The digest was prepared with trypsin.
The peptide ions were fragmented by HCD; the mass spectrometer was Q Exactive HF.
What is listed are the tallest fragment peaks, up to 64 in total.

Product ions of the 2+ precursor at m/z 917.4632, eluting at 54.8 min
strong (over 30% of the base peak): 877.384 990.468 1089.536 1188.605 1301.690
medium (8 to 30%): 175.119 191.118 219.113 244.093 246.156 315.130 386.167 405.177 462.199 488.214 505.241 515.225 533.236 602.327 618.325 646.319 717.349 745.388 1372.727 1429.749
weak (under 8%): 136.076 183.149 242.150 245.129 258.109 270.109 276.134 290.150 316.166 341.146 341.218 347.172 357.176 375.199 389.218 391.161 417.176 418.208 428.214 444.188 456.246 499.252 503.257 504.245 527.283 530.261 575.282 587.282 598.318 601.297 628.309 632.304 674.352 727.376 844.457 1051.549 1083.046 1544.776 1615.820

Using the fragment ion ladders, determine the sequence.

At charge 2+, a precursor m/z of 917.4632 gives a neutral mass of 1832.912 Da.

For the y series, read from the C-terminus and start from water plus a proton (19.018):
y1 175.119: +156.101 = R
y2 246.156: +71.037 = A
y3 375.199: +129.043 = E
y4 503.257: +128.058 = Q
y5 602.327: +99.070 = V
y6 717.349: +115.022 = D
y7 877.384: +160.035 = C(+57.02)
y8 990.468: +113.084 = L/I
y9 1089.536: +99.068 = V
y10 1188.605: +99.069 = V
y11 1301.690: +113.085 = L/I
y12 1372.727: +71.037 = A
y13 1429.749: +57.022 = G
y14 1544.776: +115.027 = D
y15 1615.820: +71.044 = A
Step from the final y ion to the whole peptide (MH+): 218.10 = a gap, perhaps A + F

Beginning at a proton (1.007), read the b ions from the N-terminus:
b2 219.113: +218.106 = a gap, perhaps A + F
b3 290.150: +71.037 = A
b4 405.177: +115.027 = D
b5 462.199: +57.022 = G
b6 533.236: +71.037 = A
b7 646.319: +113.083 = L/I
b8 745.388: +99.069 = V
b9 844.457: +99.069 = V

Result: [gap 218.106]ADGALVVLC(cam)DVQEAR, incomplete where a mass is shown. L is written for L/I.

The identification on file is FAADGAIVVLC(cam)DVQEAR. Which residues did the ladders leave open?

Gap 218.106 -> FA (218.106)
Calculated mass 1832.909 Da; observed 1832.912 Da.

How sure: 99%
Matched peaks: 175.12: y1, 191.12: a2, 219.11: b2, 242.15: GAI internal, 244.09: ADG internal, 246.16: y2, 258.11: QE internal, 290.15: b3, 315.13: AADG internal, 341.22: GAIV internal, 357.18: VQE internal, 375.20: y3, 405.18: b4, 428.21: VQEA internal, 444.19: b5-18, 462.20: b5, 488.21: VLC(cam)D internal, 503.26: y4, 505.24: a6, 515.23: b6-18, 533.24: b6, 602.33: y5, 618.33: a7, 628.31: b7-18, 646.32: b7, 717.35: y6, 727.38: b8-18, 745.39: b8, 844.46: b9, 877.38: y7, 990.47: y8, 1089.54: y9, 1188.61: y10, 1301.69: y11, 1372.73: y12, 1429.75: y13, 1544.78: y14, 1615.82: y15